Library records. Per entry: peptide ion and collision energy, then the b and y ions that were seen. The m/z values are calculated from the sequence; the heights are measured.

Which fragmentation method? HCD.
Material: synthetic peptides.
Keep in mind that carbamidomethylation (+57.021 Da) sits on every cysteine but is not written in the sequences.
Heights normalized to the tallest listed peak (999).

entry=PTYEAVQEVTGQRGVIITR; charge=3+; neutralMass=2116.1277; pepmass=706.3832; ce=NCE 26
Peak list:
MZ=199.108 h=222 ion=b2
MZ=491.214 h=166 ion=b4
MZ=550.830 h=111 ion=y10^2+
MZ=562.251 h=111 ion=b5
MZ=600.365 h=111 ion=y11^2+
MZ=661.319 h=55 ion=b6
MZ=664.886 h=166 ion=y12^2+
MZ=728.915 h=444 ion=y13^2+
MZ=778.449 h=389 ion=y14^2+
MZ=813.968 h=500 ion=y15^2+
MZ=878.489 h=389 ion=y16^2+
MZ=960.021 h=999 ion=y17^2+
MZ=1010.545 h=389 ion=y18^2+

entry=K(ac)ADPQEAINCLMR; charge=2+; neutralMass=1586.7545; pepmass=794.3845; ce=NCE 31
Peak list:
MZ=175.119 h=40 ion=y1
MZ=242.150 h=230 ion=b2
MZ=306.159 h=40 ion=y2
MZ=357.177 h=529 ion=b3
MZ=419.243 h=30 ion=y3
MZ=579.274 h=50 ion=y4
MZ=616.300 h=260 ion=y10^2+
MZ=693.317 h=240 ion=y5
MZ=782.368 h=40 ion=b7
MZ=806.401 h=180 ion=y6
MZ=877.438 h=290 ion=y7
MZ=1006.481 h=330 ion=y8
MZ=1134.539 h=130 ion=y9
MZ=1231.592 h=999 ion=y10
MZ=1346.619 h=250 ion=y11
MZ=1417.656 h=30 ion=y12

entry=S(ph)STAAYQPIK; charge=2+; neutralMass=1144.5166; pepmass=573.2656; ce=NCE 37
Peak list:
MZ=147.113 h=400 ion=y1
MZ=255.038 h=50 ion=b2
MZ=260.197 h=90 ion=y2
MZ=356.085 h=50 ion=b3
MZ=357.250 h=999 ion=y3
MZ=427.122 h=10 ion=b4
MZ=485.308 h=50 ion=y4
MZ=648.372 h=240 ion=y5
MZ=719.409 h=460 ion=y6
MZ=790.446 h=250 ion=y7
MZ=891.493 h=30 ion=y8

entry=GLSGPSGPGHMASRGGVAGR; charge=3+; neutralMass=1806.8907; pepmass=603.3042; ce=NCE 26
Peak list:
MZ=171.113 h=189 ion=b2
MZ=175.119 h=57 ion=y1
MZ=258.145 h=94 ion=b3
MZ=315.166 h=57 ion=b4
MZ=380.215 h=19 ion=y8^2+
MZ=412.219 h=19 ion=b5
MZ=415.733 h=38 ion=y9^2+
MZ=481.253 h=113 ion=y10^2+
MZ=499.251 h=151 ion=b6
MZ=549.783 h=38 ion=y11^2+
MZ=578.294 h=38 ion=y12^2+
MZ=626.820 h=528 ion=y13^2+
MZ=646.812 h=38 ion=b14^2+
MZ=655.331 h=471 ion=y14^2+
MZ=698.847 h=207 ion=y15^2+
MZ=747.373 h=999 ion=y16^2+
MZ=775.884 h=471 ion=y17^2+
MZ=819.400 h=981 ion=y18^2+
MZ=847.406 h=57 ion=b10

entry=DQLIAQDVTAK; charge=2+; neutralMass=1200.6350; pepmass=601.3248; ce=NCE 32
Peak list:
MZ=147.113 h=30 ion=y1
MZ=218.150 h=30 ion=y2
MZ=244.093 h=999 ion=b2
MZ=319.198 h=120 ion=y3
MZ=357.177 h=340 ion=b3
MZ=418.266 h=70 ion=y4
MZ=470.261 h=20 ion=b4
MZ=533.293 h=60 ion=y5
MZ=541.298 h=10 ion=b5
MZ=661.352 h=70 ion=y6
MZ=732.389 h=390 ion=y7
MZ=845.473 h=230 ion=y8
MZ=958.557 h=140 ion=y9

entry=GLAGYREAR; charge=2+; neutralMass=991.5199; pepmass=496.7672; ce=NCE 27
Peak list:
MZ=171.113 h=723 ion=b2
MZ=175.119 h=632 ion=y1
MZ=242.150 h=184 ion=b3
MZ=246.156 h=999 ion=y2
MZ=299.171 h=103 ion=b4
MZ=347.685 h=34 ion=y5^2+
MZ=375.199 h=103 ion=y3
MZ=376.196 h=138 ion=y6^2+
MZ=411.714 h=276 ion=y7^2+
MZ=462.235 h=80 ion=b5
MZ=618.336 h=103 ion=b6
MZ=694.363 h=57 ion=y5
MZ=747.378 h=769 ion=b7
MZ=751.385 h=46 ion=y6
MZ=818.416 h=505 ion=b8
MZ=822.422 h=92 ion=y7

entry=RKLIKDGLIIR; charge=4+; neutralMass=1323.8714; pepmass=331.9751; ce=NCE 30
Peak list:
MZ=143.105 h=20 ion=b2^2+
MZ=175.119 h=390 ion=y1
MZ=199.647 h=40 ion=b3^2+
MZ=201.147 h=40 ion=y3^2+
MZ=271.176 h=110 ion=b7^3+
MZ=285.203 h=100 ion=b2
MZ=286.200 h=20 ion=y5^2+
MZ=288.203 h=999 ion=y2
MZ=320.237 h=60 ion=b5^2+
MZ=377.750 h=30 ion=b6^2+
MZ=398.287 h=60 ion=b3
MZ=401.287 h=440 ion=y3
MZ=406.261 h=110 ion=b7^2+
MZ=407.761 h=20 ion=y7^2+
MZ=462.803 h=160 ion=b8^2+
MZ=511.371 h=80 ion=b4
MZ=571.393 h=30 ion=y5
MZ=639.466 h=100 ion=b5
MZ=686.420 h=40 ion=y6
MZ=754.493 h=40 ion=b6
MZ=811.515 h=20 ion=b7